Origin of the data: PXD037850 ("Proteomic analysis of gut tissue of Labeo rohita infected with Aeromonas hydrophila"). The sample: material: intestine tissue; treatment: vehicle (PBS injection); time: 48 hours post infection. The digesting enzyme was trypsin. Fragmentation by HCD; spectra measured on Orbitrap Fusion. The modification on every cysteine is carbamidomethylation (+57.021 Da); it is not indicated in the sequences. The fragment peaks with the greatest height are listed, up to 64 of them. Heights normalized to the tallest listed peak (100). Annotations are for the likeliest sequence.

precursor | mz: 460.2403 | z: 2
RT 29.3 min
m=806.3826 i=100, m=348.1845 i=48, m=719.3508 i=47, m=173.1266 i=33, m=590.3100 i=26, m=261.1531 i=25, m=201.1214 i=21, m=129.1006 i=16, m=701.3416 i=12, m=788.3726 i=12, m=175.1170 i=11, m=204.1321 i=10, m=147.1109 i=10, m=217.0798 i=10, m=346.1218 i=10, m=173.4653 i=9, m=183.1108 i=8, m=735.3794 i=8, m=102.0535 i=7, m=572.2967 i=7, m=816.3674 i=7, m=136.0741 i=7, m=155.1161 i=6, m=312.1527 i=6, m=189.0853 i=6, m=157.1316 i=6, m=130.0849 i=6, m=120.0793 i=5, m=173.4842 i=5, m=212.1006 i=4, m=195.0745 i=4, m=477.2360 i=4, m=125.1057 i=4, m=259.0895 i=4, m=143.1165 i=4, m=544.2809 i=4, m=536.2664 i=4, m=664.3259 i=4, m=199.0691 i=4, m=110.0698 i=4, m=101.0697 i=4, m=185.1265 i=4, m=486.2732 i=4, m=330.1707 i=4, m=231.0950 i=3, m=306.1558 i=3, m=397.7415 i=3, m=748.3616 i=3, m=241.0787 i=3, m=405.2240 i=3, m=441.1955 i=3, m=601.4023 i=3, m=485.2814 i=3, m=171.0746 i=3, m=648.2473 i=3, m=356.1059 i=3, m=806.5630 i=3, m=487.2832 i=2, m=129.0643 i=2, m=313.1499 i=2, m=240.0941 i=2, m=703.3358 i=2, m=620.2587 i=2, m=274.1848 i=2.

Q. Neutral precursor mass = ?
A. Take the m/z, subtract 1.00728, multiply what remains by 2, and you get 918.466 Da.

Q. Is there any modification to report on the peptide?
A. The answer is no.

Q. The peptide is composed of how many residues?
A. It has 9 residues.

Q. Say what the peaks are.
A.
147.1109 → y1+ +K
204.1321 → y2+ +G
261.1531 → y3+ +G
348.1845 → y4+ +S
590.3100 → y6+ +EL
719.3508 → y7+ +E
806.3826 → y8+ +S
201.1214 → b2+ +LS
129.1006 → y1-H2O+
130.0849 → y1-NH3+
330.1707 → y4-H2O+
701.3416 → y7-H2O+
788.3726 → y8-H2O+
183.1108 → b2-H2O+
312.1527 → b3-H2O+
441.1955 → b4-H2O+
173.1266 → a2+
189.0853 → internal SE-CO
199.0691 → internal SE-H2O
217.0798 → internal SE
231.0950 → internal EE-CO
241.0787 → internal EE-H2O
259.0895 → internal EE
346.1218 → internal SEE
102.0535 → imm E

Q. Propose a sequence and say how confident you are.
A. {"LSEELSGGK": 0.99}

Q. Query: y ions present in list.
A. y1, y2, y3, y4, y6, y7 and y8.

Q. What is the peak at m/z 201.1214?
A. The ion at m/z 201.1214 is b2+, corresponding to the first 2 residues (LS), charge 1+.